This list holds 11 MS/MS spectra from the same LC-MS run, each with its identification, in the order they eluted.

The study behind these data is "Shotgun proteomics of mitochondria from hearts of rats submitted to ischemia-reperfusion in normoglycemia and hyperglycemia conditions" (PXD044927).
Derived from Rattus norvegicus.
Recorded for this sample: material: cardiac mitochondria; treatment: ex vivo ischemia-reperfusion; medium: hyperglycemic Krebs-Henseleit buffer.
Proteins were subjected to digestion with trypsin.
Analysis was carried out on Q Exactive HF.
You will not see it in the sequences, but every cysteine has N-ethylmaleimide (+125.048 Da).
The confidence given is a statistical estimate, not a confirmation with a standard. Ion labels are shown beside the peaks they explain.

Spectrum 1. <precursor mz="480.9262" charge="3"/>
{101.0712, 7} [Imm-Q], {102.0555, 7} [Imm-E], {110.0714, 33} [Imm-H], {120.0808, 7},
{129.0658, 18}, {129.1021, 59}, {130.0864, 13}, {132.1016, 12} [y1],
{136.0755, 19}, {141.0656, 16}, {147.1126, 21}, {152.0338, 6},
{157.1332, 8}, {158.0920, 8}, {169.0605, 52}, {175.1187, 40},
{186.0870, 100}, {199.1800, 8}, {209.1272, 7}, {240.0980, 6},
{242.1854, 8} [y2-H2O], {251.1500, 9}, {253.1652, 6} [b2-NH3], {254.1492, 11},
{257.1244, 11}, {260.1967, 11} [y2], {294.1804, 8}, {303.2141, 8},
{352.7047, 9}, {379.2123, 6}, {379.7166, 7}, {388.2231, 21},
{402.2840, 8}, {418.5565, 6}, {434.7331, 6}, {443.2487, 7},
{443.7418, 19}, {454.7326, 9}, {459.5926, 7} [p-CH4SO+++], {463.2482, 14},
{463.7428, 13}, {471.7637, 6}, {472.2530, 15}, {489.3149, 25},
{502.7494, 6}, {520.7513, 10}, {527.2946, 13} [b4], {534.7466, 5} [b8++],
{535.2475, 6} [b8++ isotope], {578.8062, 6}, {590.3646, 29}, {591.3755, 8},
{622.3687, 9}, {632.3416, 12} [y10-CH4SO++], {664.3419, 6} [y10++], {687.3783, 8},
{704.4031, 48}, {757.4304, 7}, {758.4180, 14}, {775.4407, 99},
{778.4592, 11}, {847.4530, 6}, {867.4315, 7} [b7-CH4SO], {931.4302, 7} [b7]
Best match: LREQM[Oxidation]EQHLKL
Confidence: highly likely, 90%
Molecular formula: C61H105N19O19S | Precursor error: +0.9 ppm | Neutral mass: 1439.757 Da | Order taken from the database: R2-Q4, M5-Q7

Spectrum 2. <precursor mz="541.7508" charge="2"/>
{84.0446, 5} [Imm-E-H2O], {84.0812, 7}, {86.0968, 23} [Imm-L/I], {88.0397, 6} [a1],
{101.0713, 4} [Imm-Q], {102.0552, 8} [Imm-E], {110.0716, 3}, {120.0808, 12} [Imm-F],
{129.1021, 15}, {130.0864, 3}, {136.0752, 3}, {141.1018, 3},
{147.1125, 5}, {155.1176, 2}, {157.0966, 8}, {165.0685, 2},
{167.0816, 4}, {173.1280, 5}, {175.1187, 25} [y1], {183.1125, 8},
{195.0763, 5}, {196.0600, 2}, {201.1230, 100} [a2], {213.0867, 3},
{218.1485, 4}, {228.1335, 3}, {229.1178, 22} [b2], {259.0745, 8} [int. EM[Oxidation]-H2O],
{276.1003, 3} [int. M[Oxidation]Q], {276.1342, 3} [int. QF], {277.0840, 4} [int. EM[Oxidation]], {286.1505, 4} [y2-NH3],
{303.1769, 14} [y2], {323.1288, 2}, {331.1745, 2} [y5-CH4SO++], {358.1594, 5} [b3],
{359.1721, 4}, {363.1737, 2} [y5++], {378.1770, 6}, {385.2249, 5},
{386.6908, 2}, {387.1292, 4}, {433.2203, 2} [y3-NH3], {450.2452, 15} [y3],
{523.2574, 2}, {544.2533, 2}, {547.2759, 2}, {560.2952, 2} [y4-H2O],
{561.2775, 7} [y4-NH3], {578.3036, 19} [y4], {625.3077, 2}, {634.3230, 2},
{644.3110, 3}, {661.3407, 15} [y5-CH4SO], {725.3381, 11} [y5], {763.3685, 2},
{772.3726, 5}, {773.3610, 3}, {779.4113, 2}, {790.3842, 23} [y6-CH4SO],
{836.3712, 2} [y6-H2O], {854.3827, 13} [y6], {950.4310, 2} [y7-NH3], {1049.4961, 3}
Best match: DLEM[Oxidation]QFQR
Confidence: almost certain, 99%
Molecular formula: C45H71N13O16S | Precursor error: +0.7 ppm | From protein: Carnitine O-palmitoyltransferase 1, muscle isoform (Cpt1b, Q63704) | Neutral mass: 1081.487 Da | Order taken from the database: D1-L2

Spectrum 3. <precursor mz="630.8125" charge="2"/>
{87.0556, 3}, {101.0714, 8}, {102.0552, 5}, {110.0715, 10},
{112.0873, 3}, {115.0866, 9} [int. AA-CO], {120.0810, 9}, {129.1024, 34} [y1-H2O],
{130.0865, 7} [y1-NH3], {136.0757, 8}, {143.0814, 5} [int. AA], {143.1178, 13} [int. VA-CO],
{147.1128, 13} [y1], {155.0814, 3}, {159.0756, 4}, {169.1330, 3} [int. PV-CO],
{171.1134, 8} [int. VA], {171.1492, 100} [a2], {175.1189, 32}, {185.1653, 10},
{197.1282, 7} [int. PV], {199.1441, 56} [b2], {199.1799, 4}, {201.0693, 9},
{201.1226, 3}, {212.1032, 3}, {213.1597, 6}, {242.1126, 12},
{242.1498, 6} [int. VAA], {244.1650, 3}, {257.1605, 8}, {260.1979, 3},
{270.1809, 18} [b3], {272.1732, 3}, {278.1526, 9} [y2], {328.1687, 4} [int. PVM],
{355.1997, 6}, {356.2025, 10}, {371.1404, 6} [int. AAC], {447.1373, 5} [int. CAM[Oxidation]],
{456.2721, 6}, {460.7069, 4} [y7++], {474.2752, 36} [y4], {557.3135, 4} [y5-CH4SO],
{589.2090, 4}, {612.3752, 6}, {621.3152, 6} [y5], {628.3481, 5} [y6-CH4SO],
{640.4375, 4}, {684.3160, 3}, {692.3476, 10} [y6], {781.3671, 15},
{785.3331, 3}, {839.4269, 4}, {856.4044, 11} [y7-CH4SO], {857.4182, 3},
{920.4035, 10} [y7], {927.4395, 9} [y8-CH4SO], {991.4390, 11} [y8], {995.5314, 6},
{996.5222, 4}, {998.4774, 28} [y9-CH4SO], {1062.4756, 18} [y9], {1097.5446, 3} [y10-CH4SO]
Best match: VVAACAM[Oxidation]PVMK
Confidence: almost certain, 99%
Molecular formula: C54H93N13O15S3 | Precursor error: +2.2 ppm | From protein: NADH-ubiquinone oxidoreductase 75 kDa subunit, mitochondrial (Ndufs1, Q66HF1) | Neutral mass: 1259.610 Da | Order taken from the database: P8-V9

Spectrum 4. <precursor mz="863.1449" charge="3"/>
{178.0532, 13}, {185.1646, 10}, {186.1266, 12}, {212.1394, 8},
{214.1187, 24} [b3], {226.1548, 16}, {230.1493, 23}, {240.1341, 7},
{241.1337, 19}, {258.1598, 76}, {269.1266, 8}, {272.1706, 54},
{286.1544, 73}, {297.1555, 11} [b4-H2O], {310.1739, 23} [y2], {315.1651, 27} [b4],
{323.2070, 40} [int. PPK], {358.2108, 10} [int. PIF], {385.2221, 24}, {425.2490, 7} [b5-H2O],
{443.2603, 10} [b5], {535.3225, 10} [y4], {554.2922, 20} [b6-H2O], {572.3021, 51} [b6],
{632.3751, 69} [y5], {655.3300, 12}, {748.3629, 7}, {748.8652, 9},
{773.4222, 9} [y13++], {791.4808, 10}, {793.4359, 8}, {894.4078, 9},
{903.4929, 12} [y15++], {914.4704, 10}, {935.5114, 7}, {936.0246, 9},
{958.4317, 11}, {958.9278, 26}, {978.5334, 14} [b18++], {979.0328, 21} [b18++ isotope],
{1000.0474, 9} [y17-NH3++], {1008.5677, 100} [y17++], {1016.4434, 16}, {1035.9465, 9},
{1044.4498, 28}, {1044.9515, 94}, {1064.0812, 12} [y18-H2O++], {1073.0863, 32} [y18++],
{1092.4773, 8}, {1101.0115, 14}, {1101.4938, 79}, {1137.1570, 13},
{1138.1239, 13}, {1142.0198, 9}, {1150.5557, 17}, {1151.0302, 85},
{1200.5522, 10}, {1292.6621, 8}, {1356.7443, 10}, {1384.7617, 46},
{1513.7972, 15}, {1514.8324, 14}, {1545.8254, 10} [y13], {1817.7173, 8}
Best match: AAATKEPIFIPRPGITYEPPKYK
Confidence: highly likely, 90%
Molecular formula: C123H191N29O32 | Precursor error: -3.1 ppm | From protein: Myosin-binding protein C, cardiac-type (Mybpc3, P56741) | Neutral mass: 2586.413 Da | Order taken from the database: P7-I8, F9-I10, P11-E18, P20-K21, Y22-K23

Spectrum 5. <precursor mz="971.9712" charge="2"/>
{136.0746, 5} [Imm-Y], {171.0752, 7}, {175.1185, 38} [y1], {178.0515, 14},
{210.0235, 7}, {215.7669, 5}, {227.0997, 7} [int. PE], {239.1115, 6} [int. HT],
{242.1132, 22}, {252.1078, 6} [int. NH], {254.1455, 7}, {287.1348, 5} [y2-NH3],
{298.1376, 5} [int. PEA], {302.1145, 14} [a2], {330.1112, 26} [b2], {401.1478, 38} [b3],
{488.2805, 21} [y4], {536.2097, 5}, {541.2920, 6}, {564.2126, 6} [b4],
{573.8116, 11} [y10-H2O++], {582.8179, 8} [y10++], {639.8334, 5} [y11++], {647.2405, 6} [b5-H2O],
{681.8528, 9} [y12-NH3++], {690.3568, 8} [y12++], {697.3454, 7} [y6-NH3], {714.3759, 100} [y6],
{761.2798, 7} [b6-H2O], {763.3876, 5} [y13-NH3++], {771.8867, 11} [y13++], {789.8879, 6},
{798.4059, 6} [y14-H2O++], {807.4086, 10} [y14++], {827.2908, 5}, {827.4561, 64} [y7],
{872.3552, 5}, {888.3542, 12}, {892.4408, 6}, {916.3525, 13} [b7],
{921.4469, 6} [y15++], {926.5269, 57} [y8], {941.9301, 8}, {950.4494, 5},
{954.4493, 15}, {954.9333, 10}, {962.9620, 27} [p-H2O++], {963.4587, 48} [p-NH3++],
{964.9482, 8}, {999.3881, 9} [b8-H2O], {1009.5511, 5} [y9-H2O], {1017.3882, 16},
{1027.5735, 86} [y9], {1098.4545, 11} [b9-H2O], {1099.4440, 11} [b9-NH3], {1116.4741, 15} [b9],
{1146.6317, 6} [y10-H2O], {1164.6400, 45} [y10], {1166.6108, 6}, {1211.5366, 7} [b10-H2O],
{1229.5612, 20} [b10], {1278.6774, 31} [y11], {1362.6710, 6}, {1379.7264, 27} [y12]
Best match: TCAYTNHTVLPEALER
Confidence: almost certain, 99%
Molecular formula: C84H131N23O28S | Precursor error: +1.2 ppm | Neutral mass: 1941.928 Da | Order taken from the database: P11-E12, A13-E15

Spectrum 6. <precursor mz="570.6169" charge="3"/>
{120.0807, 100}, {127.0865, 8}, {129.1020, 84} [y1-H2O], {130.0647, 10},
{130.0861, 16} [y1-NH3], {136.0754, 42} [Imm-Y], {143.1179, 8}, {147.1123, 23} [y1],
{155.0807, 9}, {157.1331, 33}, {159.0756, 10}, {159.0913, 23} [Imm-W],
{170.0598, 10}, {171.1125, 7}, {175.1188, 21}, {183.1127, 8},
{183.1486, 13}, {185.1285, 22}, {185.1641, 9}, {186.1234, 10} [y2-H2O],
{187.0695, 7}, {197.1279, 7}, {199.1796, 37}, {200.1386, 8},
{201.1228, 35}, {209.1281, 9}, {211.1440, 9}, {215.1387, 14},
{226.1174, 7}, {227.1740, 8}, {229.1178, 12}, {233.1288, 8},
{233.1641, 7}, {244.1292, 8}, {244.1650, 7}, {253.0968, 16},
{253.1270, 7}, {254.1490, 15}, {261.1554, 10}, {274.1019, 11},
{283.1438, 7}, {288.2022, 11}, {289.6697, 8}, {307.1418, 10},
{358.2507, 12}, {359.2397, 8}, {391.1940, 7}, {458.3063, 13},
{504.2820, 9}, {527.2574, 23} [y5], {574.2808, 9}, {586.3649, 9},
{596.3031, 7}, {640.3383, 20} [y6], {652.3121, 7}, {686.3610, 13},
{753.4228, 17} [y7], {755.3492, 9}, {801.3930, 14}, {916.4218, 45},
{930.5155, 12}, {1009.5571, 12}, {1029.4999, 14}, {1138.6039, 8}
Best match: WM[Oxidation]YPYTVLLGHEGK
Confidence: highly likely, 90%
Molecular formula: C81H116N18O21S | Precursor error: +0.3 ppm | From protein: von Willebrand factor A domain-containing protein 8 (Vwa8, A0A0G2K3W1) | Neutral mass: 1708.829 Da | Order taken from the database: W1-V7, G10-G13

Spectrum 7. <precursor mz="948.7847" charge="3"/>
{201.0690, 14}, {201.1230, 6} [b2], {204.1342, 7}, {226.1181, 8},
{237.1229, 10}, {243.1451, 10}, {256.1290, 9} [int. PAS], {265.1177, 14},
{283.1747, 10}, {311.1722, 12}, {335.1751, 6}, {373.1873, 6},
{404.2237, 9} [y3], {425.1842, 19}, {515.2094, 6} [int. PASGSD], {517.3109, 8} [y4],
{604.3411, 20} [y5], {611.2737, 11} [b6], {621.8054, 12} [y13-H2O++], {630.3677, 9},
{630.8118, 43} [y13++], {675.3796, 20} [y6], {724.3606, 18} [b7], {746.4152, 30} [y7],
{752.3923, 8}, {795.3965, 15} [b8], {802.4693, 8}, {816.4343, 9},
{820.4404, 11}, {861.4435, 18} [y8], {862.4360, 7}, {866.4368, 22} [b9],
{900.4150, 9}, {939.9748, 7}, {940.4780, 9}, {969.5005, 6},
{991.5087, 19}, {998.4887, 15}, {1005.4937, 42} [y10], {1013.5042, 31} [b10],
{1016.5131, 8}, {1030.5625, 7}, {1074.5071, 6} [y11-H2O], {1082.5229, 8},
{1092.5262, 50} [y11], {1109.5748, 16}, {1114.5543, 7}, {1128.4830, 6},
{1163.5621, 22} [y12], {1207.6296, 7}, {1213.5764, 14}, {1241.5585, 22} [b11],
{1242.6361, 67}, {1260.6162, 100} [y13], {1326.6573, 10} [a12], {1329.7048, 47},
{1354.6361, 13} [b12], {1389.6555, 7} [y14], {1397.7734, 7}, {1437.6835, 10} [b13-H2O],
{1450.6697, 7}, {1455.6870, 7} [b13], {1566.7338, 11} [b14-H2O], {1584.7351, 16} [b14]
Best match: LSSGEHIAAFCLTEPASGSDAASIQTR
Confidence: almost certain, 99%
Molecular formula: C120H190N34O44S | Precursor error: -2.6 ppm | From protein: Complex I assembly factor ACAD9, mitochondrial (Acad9, B1WC61) | Neutral mass: 2843.332 Da | Order taken from the database: L1-S2, S3-H6, G18-S19, Q25-R27

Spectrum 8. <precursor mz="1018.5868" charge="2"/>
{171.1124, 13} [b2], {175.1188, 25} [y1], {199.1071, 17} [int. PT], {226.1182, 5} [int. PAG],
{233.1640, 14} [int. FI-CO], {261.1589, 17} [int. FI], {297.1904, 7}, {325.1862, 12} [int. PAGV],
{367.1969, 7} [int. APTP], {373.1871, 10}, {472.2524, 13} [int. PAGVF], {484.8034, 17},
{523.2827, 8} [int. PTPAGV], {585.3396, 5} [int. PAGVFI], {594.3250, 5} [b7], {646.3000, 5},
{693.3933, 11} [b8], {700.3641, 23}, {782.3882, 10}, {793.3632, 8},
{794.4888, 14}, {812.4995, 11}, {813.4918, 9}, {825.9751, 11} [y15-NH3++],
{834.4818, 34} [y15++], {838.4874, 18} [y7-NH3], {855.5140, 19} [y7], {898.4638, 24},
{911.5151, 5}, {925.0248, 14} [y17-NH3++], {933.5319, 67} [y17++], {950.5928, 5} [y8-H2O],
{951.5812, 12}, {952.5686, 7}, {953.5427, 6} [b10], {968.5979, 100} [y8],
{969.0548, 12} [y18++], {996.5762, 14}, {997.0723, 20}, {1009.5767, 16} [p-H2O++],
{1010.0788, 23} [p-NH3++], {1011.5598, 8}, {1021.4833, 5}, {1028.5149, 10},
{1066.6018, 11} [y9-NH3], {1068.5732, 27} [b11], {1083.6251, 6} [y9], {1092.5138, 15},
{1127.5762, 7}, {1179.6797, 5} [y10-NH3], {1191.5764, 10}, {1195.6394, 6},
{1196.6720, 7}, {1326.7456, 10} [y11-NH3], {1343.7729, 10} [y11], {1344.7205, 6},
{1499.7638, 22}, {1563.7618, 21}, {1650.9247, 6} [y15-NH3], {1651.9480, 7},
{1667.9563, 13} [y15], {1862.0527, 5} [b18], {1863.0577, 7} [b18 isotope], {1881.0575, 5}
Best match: VAPTPAGVFIDIPISNIRR
Confidence: almost certain, 99%
Molecular formula: C93H154N26O25 | Precursor error: +0.6 ppm | From protein: Dihydrolipoyllysine-residue acetyltransferase component of pyruvate dehydrogenase complex, mitochondrial (Dlat, P08461) | Neutral mass: 2035.159 Da | Order taken from the database: P3-T4, P5-G7, F9-I10, P13-R18

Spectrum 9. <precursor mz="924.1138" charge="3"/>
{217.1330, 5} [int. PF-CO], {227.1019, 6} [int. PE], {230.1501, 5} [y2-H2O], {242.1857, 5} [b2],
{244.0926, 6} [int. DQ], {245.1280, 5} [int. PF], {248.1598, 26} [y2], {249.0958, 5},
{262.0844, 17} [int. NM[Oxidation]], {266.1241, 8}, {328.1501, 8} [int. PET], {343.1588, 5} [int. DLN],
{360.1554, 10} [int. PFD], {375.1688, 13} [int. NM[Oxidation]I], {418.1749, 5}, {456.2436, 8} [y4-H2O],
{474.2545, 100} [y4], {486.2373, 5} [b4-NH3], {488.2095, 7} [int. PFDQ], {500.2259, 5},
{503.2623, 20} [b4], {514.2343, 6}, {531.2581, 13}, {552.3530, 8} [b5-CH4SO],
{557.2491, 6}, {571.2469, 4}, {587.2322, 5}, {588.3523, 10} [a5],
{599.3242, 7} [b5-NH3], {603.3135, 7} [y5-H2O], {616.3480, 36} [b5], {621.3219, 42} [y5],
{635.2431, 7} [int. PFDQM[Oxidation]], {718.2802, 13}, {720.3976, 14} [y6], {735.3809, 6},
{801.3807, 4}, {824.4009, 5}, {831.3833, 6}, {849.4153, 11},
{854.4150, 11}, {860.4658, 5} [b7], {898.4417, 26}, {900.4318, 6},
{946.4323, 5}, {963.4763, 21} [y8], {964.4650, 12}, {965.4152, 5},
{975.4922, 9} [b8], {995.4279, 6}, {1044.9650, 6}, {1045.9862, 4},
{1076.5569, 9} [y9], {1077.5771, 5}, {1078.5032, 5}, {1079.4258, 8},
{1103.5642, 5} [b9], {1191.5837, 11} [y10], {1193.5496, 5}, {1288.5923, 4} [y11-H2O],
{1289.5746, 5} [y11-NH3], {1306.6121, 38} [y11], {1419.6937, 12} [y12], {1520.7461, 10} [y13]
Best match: IKNM[Oxidation]IPFDQM[Oxidation]TIDDLNEVFPETK
Confidence: almost certain, 99%
Molecular formula: C122H192N28O41S2 | Precursor error: -1.6 ppm | From protein: ATP synthase peripheral stalk subunit d, mitochondrial (Atp5pd, P31399) | Neutral mass: 2769.320 Da | Order taken from the database: I1-K2, N3-M4, P6-F7, N16-E17, P20-E21, T22-K23

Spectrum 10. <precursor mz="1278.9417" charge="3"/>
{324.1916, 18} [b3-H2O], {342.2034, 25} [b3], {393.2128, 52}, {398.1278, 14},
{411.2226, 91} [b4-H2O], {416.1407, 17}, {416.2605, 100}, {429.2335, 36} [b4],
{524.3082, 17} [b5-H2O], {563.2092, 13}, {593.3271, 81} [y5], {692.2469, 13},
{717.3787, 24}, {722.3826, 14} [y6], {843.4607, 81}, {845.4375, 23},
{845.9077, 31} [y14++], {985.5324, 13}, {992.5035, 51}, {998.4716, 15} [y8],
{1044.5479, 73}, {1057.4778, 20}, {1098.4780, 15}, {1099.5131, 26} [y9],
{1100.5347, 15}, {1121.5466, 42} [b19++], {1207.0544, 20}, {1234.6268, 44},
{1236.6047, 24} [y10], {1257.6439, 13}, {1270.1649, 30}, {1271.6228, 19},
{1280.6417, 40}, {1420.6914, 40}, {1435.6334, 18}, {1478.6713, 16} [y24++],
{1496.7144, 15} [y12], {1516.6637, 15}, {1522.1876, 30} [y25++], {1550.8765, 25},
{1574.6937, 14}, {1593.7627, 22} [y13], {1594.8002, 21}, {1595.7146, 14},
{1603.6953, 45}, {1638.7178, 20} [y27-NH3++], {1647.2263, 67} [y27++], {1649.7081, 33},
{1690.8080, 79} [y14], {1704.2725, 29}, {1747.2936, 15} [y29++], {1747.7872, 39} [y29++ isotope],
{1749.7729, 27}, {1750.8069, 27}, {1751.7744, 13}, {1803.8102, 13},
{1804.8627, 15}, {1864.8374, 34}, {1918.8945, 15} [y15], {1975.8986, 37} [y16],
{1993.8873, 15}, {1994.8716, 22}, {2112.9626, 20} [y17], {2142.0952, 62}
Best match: EVLSISYSSTNLEWLHGCPPPYHTFEEPSYVK
Confidence: almost certain, 99%
Molecular formula: C177H252N40O54S | Precursor error: +2.9 ppm | Neutral mass: 3833.803 Da | Order taken from the database: E1-L3, S6-Y7, S9-L15, P21-Y22, F25-E26, P28-K32

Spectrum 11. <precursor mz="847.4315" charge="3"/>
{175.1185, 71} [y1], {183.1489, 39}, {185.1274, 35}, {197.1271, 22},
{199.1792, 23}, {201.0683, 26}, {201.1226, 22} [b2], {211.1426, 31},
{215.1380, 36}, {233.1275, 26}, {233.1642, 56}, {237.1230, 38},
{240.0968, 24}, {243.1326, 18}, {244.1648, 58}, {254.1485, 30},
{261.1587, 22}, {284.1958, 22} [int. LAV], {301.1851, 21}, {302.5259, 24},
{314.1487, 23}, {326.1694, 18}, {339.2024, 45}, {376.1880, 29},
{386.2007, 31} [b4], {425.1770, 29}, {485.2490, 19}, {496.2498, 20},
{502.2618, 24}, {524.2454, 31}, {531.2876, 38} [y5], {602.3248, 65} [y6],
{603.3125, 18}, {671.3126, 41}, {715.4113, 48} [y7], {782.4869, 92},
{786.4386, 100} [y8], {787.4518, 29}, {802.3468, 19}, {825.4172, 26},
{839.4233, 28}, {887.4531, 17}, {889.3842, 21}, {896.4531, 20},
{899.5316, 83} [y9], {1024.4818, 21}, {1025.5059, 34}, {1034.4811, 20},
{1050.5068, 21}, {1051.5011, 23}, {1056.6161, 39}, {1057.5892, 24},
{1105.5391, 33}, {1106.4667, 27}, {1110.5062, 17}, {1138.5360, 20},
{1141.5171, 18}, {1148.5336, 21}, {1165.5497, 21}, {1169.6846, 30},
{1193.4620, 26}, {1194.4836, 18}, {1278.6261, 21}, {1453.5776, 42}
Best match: SLNALTQCAASGDGNILALAVDAAR
Confidence: highly likely, 90%
Molecular formula: C106H178N32O38S | Precursor error: +1.0 ppm | From protein: Methylmalonyl-CoA mutase, mitochondrial (Mmut, D3ZKG1) | Neutral mass: 2539.273 Da | Order taken from the database: S1-L2, N3-A4, L5-I16, V21-A24